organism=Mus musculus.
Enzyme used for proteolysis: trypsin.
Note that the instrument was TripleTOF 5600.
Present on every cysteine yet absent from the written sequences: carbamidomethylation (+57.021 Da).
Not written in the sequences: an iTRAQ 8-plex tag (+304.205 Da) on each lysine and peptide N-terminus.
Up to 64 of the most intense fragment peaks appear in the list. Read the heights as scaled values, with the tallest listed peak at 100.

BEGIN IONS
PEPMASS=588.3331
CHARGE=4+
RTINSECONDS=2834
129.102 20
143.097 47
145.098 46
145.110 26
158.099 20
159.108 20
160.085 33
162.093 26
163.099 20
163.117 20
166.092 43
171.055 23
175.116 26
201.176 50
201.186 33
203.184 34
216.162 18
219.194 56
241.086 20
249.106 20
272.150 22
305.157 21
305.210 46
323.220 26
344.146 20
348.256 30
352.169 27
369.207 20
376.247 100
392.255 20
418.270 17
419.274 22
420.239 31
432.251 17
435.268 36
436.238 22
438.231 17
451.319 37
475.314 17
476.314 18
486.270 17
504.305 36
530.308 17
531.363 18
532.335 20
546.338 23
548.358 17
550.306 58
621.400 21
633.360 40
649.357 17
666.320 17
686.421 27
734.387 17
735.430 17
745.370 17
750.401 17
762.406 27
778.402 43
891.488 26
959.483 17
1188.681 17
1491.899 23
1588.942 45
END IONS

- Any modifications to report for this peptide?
  The answer is no.

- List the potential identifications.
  {"AQEEPPAKLLDDLFR": "99%"}

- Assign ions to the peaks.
  376.25 b1 | 550.31 y4 | 305.21 tag ion | 1588.94 y11 | 778.40 y6 | 633.36 b3 | 435.27 y3 | 504.31 b2 | 348.26 a1 | 762.41 b4 | 175.12 y1 | 891.49 y7 | 1491.90 y10 | 305.16 y2-NH3 | 344.15 LDD internal | 476.31 a2 | 745.37 b4-NH3 | 530.31 y11^3+

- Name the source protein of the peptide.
  Apoptotic chromatin condensation inducer in the nucleus (Acin1, Q9JIX8), residues 1201 to 1215.

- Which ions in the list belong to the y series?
  y1, y3, y4, y6, y7, y10 and y11.

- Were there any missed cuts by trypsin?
  1: after K8.

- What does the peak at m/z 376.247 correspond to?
  For m/z 376.247, the assignment is b1: the first residue (A), charge 1+.